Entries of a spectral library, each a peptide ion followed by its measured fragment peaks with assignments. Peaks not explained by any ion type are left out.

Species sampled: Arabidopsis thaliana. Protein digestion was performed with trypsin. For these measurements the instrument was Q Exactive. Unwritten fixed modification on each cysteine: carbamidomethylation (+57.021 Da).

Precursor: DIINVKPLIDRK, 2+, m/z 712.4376
741.4628 <1000> [y6]
869.5601 <517> [y7]
1082.6725 <493> [y9]
598.3839 <210> [y10^2]
968.6341 <205> [y8]
456.2388 <194> [b4]
1195.7556 <159> [y10]
1065.6451 <151> [y9-NH3]
342.2016 <146> [b3]
703.9319 <141> [p-NH3^2]
541.8416 <119> [y9^2]
555.3172 <65> [b5]
654.9209 <62> [y11^2]
723.4512 <59> [y6-H2O]
Reliability: 0.99

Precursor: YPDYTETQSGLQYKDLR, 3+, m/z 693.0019
1079.5848 <1000> [y9]
908.9438 <932> [y15^2]
769.8954 <699> [y13^2]
638.6487 <692> [y16^3]
851.4262 <624> [y14^2]
992.5525 <602> [y8]
822.4510 <549> [y6]
957.4704 <389> [y16^2]
1308.6991 <362> [y11]
895.4070 <324> [b15^2]
719.3635 <310> [y12^2]
531.3317 <287> [y4]
1207.6481 <236> [y10]
403.2181 <181> [y6-NH3^2]
761.3834 <154> [y13-NH3^2]
477.2001 <151> [int(PDYT)]
935.5359 <130> [y7]
900.4438 <125> [y15-NH3^2]
595.3279 <114> [y10-H2O^2]
805.4250 <114> [y6-NH3]
654.8517 <113> [y11^2]
Reliability: 0.99